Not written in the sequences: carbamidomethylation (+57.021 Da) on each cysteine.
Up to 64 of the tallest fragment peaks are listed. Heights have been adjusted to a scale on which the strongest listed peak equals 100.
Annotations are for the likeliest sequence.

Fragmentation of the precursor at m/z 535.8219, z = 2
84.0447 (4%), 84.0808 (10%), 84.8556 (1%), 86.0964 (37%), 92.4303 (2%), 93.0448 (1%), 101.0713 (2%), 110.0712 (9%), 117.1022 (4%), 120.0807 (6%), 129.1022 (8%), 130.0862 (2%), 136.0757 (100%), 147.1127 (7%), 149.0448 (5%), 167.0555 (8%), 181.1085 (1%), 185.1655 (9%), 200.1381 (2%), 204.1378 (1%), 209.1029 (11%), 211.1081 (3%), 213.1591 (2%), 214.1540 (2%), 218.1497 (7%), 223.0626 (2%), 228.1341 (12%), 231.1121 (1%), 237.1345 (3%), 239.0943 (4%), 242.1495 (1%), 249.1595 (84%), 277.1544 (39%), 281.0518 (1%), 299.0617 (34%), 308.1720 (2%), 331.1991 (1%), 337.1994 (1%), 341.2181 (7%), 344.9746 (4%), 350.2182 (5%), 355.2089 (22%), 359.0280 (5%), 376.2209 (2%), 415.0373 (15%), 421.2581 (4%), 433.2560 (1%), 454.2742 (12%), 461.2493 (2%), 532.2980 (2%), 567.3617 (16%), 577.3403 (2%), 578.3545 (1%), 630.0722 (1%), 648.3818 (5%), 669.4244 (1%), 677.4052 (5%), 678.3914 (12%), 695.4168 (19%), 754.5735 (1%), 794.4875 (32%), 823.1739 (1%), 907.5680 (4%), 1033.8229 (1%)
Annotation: 84.04: imm Q-17, 84.08: imm K-17, 86.10: imm L/I, 101.07: imm Q, 110.07: imm H, 129.10: y1-18, 130.09: y1-17, 136.08: imm Y, 147.11: y1, 181.11: int. HA-28, 185.17: int. LV-28, 200.14: y2-18, 209.10: int. HA, 213.16: int. LV, 214.15: int. QL-28, 218.15: y2, 228.13: int. VQ, 237.13: int. VH, 242.15: int. QL, 249.16: a2, 277.15: b2, 308.17: int. VHA, 337.20: y3-18, 341.22: int. LVQ, 350.22: int. LVH, 355.21: y3, 376.22: b3, 421.26: int. LVHA, 454.27: y4, 567.36: y5, 678.39: y6-17, 695.42: y6, 794.49: y7, 907.57: y8
What it could be:
  YLVQLVHAK (99%)
Modified residues: none
Chemical formula: C51H83N13O12
Monoisotopic mass: 1069.6284 Da
Matched intensity: 80%
Cleavages seen: 8 of 8
Protein: Uroporphyrinogen decarboxylase (hemE, O25325)
Neutral mass: 1069.629 Da

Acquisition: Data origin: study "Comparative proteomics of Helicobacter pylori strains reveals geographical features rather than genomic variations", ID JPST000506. Sample conditions: organism: Helicobacter pylori. Cleaved with trypsin.